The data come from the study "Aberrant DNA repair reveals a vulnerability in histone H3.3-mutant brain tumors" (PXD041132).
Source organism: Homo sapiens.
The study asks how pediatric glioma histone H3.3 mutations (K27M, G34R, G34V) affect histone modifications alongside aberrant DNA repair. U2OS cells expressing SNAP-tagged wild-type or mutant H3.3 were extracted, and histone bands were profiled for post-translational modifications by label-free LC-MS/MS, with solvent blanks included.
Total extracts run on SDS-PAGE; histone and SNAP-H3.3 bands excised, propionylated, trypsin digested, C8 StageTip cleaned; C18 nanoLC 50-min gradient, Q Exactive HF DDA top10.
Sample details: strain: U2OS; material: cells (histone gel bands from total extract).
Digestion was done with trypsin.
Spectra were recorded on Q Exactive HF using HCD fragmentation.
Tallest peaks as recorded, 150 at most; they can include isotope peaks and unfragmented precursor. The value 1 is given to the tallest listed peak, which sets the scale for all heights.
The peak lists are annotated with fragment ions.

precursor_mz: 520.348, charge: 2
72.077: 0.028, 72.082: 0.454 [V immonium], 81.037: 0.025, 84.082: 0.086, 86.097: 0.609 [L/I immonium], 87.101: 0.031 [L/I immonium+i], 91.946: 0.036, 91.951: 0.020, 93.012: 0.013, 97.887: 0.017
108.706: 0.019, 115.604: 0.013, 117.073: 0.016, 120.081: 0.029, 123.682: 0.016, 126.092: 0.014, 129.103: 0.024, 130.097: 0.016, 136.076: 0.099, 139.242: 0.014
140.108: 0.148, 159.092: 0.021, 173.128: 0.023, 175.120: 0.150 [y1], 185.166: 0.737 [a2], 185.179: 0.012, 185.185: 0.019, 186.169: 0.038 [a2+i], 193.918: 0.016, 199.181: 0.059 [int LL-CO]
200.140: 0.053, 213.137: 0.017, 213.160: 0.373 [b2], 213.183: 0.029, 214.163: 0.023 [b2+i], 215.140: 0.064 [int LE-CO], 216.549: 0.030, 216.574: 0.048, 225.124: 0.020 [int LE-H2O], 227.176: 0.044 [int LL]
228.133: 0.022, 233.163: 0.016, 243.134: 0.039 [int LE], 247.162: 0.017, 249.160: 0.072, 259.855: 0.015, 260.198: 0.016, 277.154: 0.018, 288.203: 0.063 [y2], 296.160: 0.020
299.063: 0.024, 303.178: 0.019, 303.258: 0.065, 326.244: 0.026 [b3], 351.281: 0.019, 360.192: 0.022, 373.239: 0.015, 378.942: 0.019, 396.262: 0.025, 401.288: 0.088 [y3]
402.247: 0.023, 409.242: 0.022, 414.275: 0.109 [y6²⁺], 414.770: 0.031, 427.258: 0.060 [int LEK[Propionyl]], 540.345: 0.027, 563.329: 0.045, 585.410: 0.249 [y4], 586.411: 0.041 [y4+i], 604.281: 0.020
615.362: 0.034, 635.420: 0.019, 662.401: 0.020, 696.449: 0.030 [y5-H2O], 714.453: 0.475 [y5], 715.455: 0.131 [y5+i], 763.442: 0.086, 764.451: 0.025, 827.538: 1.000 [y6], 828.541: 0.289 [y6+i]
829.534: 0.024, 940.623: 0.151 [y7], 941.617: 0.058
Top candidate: VLLEK[Propionyl]LLR (prob. 0.90)
PTMs: propionylation on K5
Elemental formula: C49H90N12O12
Calculated mass: 1038.6801 Da
Share of listed intensity explained: 75%
Bond coverage: 7 of 7
Protein: Fatty acyl-CoA reductase 1 (FAR1, Q8WVX9)
Observed mass: 1038.681 Da